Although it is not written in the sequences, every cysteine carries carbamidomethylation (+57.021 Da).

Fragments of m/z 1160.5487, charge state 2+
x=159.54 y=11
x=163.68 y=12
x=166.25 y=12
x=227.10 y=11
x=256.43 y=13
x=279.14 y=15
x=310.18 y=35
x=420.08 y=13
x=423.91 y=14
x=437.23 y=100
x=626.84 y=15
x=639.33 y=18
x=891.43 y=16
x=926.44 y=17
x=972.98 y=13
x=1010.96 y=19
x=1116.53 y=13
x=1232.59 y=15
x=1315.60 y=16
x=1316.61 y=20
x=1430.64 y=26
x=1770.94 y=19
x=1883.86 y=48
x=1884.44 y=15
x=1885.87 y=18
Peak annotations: y2 +YK = 310.18, y5 +SEI = 639.33, y8 +TAD = 926.44, y11 +PEY = 1315.60, y16 = 1883.86, y17++ +H = 1010.96, b3 +WIH = 437.23, b7 = 891.43, internal PE = 227.10, y11 13C = 1316.61
Leading candidate: WIHPEIDNPEYTADSEIYK (fairly confident)
PTMs: none
Calculated monoisotopic mass: 2319.0695 Da
Share of listed intensity explained: 57%
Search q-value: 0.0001
Protein match: Calreticulin (A0A8P4GRU2)
Species: Dicentrarchus labrax
Order not fixed by the main ion series: W1-I2, P4-D7, P9-Y11, T12-D14, S15-I17, Y18-K19

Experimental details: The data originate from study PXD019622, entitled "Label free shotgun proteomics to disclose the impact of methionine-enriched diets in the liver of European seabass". Species: Dicentrarchus labrax. Sample conditions: material: liver; time: 85 days of feeding. Proteins were subjected to digestion with trypsin. Measurements were performed with Q Exactive as the instrument.